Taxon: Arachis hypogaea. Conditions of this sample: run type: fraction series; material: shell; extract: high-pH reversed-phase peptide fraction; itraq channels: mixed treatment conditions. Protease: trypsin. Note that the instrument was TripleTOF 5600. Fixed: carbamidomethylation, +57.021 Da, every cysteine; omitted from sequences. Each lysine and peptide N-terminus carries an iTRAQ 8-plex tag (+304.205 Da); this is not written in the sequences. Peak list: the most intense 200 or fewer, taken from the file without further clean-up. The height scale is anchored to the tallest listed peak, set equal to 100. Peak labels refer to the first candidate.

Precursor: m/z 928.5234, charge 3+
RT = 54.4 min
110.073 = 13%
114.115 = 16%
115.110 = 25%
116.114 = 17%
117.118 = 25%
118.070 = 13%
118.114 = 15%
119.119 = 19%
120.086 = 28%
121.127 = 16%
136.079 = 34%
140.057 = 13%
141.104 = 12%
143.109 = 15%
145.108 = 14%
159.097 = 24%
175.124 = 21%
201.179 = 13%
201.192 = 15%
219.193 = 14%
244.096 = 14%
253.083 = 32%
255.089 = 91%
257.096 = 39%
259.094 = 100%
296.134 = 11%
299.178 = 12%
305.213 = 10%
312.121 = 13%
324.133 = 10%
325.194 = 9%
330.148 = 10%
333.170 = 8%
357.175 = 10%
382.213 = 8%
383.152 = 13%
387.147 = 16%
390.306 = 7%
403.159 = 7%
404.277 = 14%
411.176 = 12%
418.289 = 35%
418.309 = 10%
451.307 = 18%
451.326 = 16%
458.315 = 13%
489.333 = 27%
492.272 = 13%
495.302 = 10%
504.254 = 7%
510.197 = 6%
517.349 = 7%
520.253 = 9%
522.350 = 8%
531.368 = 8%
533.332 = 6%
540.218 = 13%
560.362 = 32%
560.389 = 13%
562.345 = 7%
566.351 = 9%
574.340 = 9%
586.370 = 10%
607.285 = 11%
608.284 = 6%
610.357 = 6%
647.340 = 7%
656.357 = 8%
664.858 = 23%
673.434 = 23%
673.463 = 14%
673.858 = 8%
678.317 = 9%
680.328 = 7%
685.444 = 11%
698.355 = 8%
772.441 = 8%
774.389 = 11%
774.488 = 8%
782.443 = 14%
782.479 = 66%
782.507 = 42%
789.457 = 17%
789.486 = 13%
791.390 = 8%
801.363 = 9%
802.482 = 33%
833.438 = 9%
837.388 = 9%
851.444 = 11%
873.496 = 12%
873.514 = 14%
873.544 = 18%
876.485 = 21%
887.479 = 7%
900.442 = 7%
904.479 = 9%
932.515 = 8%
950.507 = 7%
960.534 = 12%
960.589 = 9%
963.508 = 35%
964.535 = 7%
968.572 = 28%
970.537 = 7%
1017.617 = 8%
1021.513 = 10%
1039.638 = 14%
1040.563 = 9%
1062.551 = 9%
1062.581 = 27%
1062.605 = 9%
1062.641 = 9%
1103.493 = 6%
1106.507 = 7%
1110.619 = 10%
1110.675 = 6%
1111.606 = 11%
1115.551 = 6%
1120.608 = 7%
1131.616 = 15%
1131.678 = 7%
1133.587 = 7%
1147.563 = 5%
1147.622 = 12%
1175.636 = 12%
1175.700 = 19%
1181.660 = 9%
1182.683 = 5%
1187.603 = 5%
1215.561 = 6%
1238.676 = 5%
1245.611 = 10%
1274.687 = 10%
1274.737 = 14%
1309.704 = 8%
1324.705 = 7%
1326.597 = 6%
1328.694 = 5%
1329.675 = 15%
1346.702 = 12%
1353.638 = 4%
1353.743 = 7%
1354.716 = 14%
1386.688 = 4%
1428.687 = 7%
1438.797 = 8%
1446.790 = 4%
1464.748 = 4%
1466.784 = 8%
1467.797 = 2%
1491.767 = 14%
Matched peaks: 789.46 [y7], 876.49 [y8], 963.51 [y9], 1062.61 [y10], 1175.70 [y11], 1274.74 [y12], 418.29 [b1], 489.33 [b2], 560.36 [b3], 673.46 [b4], 802.48 [b5], 873.54 [b6], 1131.62 [b9], 1346.70 [b11], 574.34 [y5-NH3], 772.44 [y7-NH3], 1328.69 [b11-H2O], 1329.68 [b11-NH3], 1491.77 [b12-H2O], 390.31 [a1], 114.12 [tag reporter], 115.11 [tag reporter], 116.11 [tag reporter], 117.12 [tag reporter], 118.11 [tag reporter], 119.12 [tag reporter]
Possible identities: {"LAALEASGNNTYVLVSSPTVGLFR": "confident, 99%"}
Theoretical neutral mass: 2782.5172 Da
Error: +11.2 ppm
Cleavages seen: 14 of 23
Order taken from the database: S7-N9, N10-T11, P18-R24